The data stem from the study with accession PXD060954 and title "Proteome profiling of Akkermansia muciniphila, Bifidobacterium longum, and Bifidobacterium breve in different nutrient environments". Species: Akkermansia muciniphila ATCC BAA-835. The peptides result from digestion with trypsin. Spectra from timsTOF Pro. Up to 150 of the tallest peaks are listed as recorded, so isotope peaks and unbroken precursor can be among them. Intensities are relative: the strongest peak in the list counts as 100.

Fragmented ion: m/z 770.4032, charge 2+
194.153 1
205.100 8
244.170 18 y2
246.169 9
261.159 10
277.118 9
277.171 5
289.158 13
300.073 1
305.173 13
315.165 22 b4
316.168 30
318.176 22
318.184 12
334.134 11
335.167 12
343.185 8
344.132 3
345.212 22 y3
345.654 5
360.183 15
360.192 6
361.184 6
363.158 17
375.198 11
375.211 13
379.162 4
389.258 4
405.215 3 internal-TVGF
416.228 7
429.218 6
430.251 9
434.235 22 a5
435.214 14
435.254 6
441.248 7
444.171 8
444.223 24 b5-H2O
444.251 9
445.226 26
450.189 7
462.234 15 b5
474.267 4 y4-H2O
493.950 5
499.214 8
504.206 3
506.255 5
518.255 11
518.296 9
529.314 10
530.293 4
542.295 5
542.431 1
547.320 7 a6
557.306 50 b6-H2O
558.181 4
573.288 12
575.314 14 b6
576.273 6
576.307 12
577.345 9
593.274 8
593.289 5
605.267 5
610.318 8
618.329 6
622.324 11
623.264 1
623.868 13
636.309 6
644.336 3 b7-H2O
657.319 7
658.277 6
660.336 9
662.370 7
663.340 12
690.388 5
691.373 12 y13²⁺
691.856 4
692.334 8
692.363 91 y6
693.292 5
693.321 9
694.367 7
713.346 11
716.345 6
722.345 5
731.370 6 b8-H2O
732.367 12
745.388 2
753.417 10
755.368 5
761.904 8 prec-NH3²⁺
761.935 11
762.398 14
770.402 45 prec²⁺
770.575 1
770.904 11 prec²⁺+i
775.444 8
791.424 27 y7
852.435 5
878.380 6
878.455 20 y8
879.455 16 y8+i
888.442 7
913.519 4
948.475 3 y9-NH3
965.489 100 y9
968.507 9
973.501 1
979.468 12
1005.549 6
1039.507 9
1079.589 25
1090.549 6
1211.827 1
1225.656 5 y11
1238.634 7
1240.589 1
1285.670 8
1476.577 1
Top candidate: GTVGFISSVAEFTPK (confidence 99%)
Mods: none | Formula: C71H110N16O22 | Calculated monoisotopic mass: 1538.7981 Da | Mass error: -4.0 ppm | Matched intensity: 41% | Protein: Secretion protein HlyD family protein (Amuc_1382, B2UKT3) | Taxon: Akkermansia muciniphila | Stretches of unproven order: G1-T2, V3-G4, A10-F12, P14-K15